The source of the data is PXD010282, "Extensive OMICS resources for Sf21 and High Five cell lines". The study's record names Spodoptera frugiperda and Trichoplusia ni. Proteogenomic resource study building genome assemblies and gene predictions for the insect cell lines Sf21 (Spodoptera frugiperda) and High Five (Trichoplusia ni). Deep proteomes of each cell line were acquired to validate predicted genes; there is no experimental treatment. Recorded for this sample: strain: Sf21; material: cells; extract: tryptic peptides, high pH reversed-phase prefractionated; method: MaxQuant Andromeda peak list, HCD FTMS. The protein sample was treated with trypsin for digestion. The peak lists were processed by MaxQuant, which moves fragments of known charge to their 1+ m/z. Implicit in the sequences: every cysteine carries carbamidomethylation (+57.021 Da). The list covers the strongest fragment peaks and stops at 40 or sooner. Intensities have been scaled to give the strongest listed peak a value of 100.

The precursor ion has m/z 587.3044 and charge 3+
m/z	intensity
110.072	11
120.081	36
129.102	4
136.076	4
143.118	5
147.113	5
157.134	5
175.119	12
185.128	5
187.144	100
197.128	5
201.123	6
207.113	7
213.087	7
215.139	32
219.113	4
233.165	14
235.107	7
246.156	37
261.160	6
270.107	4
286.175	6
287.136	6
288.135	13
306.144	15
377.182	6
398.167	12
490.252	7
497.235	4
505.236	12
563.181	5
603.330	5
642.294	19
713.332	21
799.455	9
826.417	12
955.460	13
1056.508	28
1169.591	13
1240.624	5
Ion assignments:
175.119,y1
246.156,y2
505.236,y5
642.294,y6
713.332,y7
826.417,y8
955.460,y9
1056.508,y10
1169.591,y11
1240.624,y12
215.139,b2
286.175,b3
197.128,b2-H2O
187.144,a2
157.134,int. LA-CO
185.128,int. LA
207.113,int. SF-CO
219.113,int. FA
235.107,int. SF
288.135,int. ASF-H2O
306.144,int. ASF
377.182,int. ASFA
110.072,imm H
120.081,imm F
Leading candidate: TLASFALTEIAHGSDAR
P(correct): 0.99
Modified residues: none | Cleavages seen: 12 of 16 | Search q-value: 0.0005 | Observed mass: 1758.891 Da